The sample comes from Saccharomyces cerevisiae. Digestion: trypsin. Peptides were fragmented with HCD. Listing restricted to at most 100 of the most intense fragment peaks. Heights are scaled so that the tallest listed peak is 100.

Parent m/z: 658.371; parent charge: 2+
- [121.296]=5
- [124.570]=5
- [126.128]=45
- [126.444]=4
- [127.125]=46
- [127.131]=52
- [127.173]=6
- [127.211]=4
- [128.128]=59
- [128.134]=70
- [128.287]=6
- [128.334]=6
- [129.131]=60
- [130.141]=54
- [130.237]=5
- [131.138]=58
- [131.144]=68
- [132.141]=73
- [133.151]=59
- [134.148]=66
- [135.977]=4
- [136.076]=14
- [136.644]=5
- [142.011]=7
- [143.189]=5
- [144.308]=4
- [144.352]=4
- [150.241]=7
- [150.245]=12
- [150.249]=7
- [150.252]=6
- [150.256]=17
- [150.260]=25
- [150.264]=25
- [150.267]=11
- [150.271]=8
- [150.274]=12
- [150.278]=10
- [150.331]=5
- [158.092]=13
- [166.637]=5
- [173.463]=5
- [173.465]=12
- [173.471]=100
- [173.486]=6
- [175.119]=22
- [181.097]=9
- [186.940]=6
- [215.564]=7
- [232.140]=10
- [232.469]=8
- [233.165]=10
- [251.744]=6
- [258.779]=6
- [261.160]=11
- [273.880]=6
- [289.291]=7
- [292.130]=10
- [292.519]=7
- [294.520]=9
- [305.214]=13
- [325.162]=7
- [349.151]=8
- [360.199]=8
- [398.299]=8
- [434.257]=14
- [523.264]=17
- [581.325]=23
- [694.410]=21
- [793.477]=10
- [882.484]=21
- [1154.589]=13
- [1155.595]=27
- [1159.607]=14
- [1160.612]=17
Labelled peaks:
175.119,y1
232.140,y2
360.199,y3
523.264,y4
882.484,y7
434.257,b1
581.325,b2
694.410,b3
793.477,b4
158.092,y1-NH3
136.076,imm Y
305.214,cleaved tag
Ranked matches:
  [+304.2054]-EFIVYQGR	good, 90%
Mods: an iTRAQ 8-plex tag on the N-terminus; Matched intensity: 13%; Source protein: Alpha-agglutinin (SAG1, P20840); Species: Saccharomyces cerevisiae; Precursor neutral mass: 1314.727 Da; Order not shown by the fragments: none